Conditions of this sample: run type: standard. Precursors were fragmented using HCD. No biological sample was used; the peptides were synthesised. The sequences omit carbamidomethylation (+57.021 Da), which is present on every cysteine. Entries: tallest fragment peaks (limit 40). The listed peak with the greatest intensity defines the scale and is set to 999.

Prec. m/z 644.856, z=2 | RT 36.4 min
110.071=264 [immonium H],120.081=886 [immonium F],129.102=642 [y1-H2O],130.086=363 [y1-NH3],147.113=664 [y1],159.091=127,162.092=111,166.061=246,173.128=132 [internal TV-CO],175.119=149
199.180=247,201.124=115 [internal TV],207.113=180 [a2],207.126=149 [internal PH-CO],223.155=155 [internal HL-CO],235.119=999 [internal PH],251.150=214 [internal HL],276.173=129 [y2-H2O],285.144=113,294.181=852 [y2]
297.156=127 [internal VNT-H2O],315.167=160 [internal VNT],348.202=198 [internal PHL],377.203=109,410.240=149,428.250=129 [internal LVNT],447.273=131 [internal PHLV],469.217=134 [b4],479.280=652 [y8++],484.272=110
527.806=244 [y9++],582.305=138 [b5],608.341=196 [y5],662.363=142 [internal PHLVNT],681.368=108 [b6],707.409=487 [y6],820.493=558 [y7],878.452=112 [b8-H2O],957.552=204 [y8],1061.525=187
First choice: FSPHLVNTVFK
Confidence: 0.99
Modified residues: none; Calculated mass: 1287.6976 Da; Intensity explained: 86%; Bond coverage: 7 of 10